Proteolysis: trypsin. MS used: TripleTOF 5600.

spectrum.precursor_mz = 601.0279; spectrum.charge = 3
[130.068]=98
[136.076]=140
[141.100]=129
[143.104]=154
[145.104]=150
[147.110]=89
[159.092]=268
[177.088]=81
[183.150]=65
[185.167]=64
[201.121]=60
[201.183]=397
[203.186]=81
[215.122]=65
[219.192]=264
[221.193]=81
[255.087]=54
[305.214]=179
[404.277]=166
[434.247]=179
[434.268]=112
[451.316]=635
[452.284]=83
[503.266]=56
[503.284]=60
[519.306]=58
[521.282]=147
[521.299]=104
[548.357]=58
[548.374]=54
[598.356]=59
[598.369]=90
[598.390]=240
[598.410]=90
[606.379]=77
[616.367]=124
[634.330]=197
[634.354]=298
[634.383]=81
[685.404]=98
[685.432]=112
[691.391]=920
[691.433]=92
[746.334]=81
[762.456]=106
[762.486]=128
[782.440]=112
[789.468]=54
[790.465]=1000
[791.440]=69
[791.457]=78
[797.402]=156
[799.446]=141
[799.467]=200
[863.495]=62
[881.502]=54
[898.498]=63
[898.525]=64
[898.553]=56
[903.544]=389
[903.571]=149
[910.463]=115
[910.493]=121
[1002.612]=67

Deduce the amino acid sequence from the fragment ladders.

Converting the precursor at m/z 601.0279 (3+) to neutral mass gives 1800.062 Da.

y series, read from the C-terminus, starting from water plus a proton (19.018):
y1 451.316: +432.298 = K(+304.21)
y2 598.390: +147.074 = F
y3 685.432: +87.042 = S
y4 799.467: +114.035 = N
y5 898.525: +99.058 = V
Going from the last y ion to the whole peptide (MH+): 902.54 = a gap, left open

Take a proton (1.007) as the start and read the b series from the N-terminus:
b1 434.247: +433.240 = E with the terminal +304.21
b2 521.282: +87.035 = S
b3 634.383: +113.101 = L/I
b4 691.391: +57.008 = G
b5 790.465: +99.074 = V
b6 903.544: +113.079 = L/I
b7 1002.612: +99.068 = V

The peptide in the match is [iTRAQ8plex]-ESLGVIVNSFK[iTRAQ8plex], at 1800.061 Da by calculation. The ladders do not distinguish L from I.

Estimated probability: 0.99
Peaks accounted for: 201.121 is internal-SL; 305.214 is intact tag; 434.247 is b1; 451.316 is y1; 503.284 is b2-H2O; 521.282 is b2; 598.390 is y2; 606.379 is a3; 616.367 is b3-H2O; 634.383 is b3; 685.432 is y3; 691.391 is b4; 782.440 is y4-NH3; 790.465 is b5; 799.467 is y4; 881.502 is y5-NH3; 898.525 is y5; 903.544 is b6; 1002.612 is b7